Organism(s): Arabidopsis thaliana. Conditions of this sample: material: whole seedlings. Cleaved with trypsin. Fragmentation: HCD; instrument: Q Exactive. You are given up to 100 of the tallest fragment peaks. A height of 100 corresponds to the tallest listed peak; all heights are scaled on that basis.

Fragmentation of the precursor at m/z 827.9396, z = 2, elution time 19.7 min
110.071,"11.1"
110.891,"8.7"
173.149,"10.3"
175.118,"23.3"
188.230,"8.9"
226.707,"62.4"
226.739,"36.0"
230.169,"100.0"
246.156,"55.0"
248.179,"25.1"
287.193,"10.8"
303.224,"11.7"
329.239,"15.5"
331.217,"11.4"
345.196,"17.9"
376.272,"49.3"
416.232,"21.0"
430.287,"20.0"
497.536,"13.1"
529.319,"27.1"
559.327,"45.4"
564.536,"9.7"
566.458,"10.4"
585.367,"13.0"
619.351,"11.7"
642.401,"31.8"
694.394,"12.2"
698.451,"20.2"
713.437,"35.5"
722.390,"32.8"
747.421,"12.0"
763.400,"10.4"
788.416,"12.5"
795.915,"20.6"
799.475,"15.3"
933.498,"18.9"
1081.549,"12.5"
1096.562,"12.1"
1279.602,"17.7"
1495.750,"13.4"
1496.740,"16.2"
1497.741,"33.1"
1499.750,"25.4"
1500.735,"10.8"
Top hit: (+229.16)-TVEYWQQDK(+229.16) 99%
Mods: a TMT 6/10/11-plex tag on the N-terminus and a TMT 6/10/11-plex tag on K9; Calculated mass: 1653.8768 Da; Precursor error: -7.3 ppm; Share of listed intensity explained: 36%; Bond coverage: 7 of 8; Residues whose order the peaks leave open: Q7-D8
Matched peaks:
  376.272 y1 +K(+229.16)
  619.351 y3 +QD
  747.421 y4 +Q
  933.498 y5 +W
  1096.562 y6 +Y
  331.217 b1 +(+229.16)-T
  430.287 b2 +V
  559.327 b3 +E
  722.390 b4 +Y
  1279.602 b8
  303.224 a1
  694.394 a4
  230.169 intact tag